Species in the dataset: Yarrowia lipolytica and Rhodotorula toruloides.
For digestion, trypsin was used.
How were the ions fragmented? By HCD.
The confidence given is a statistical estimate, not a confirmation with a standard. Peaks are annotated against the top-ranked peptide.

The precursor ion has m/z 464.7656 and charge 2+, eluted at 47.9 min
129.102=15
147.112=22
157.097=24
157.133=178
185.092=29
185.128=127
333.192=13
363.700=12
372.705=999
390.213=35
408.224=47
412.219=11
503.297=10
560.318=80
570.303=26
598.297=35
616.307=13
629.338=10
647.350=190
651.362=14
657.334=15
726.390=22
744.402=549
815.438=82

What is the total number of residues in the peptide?
9 residues.

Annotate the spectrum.
y1 = 147.112, y2 = 333.192, y3 = 390.213, y4 = 503.297, y5 = 560.318, y6 = 647.350, y7 = 744.402, y7++ = 372.705, y8 = 815.438, y8++ = 408.224, b2 = 185.128, y1-H2O = 129.102, y6-H2O = 629.338, y7-H2O = 726.390, y7-H2O++ = 363.700, a2 = 157.133, int. PS-CO = 157.097, int. PS = 185.092, int. PSGLG = 412.219, int. PSGLGW = 598.297

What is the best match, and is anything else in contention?
IAPSGLGWK
Est. probability: 0.99

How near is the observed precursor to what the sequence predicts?
The calculated m/z is 464.7662, so the error is -1.2 ppm.